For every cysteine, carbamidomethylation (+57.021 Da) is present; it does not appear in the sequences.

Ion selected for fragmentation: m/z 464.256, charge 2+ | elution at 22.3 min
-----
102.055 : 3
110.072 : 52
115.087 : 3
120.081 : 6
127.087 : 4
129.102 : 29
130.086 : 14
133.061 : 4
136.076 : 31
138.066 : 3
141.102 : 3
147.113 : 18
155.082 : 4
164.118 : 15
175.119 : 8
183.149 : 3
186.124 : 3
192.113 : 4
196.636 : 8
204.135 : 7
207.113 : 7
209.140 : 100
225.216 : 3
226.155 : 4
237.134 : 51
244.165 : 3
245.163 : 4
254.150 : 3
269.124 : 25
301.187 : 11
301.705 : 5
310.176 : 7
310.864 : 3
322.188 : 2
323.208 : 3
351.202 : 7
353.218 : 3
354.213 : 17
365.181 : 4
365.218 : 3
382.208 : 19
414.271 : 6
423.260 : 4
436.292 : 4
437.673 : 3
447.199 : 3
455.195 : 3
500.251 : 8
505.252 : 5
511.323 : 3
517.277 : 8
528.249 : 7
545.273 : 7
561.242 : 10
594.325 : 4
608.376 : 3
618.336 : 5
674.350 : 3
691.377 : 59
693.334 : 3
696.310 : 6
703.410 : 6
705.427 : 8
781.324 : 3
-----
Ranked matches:
1. HVPGNLYK - 0.99
Chemical formula: C43H66N12O11; Monoisotopic mass: 926.4974 Da; Intensity explained: 66%; Bonds covered: 5 of 7; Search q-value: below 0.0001; Precursor neutral mass: 926.497 Da
Marked peaks:
- a2, 209.140
- y6, 691.377
- immonium H, 110.072
- b2, 237.134
- immonium Y, 136.076
- y1-H2O, 129.102
- int PGN, 269.124
- int PGNL, 382.208
- y1, 147.113
- y1-NH3, 130.086
- int PGNLY, 545.273
- y2, 310.176
- b6, 618.336
- b5, 505.252
- int PG, 155.082
- int PG-CO, 127.087
- y3, 423.260
- y5, 594.325
- int VPG, 254.150
- y6-NH3, 674.350

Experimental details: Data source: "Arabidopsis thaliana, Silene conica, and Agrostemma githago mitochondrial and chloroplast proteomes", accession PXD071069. Recorded for this sample: organism: Arabidopsis thaliana; strain: Col-0; material: purified chloroplasts from rosette leaves; time: about 9 weeks after sowing; medium: potting mix, short day (10 h light); extract: PreOmics iST lysis, S-trap tryptic digest. Proteins were cut into peptides with trypsin. MS instrument: Q Exactive HF | fragmentation: HCD.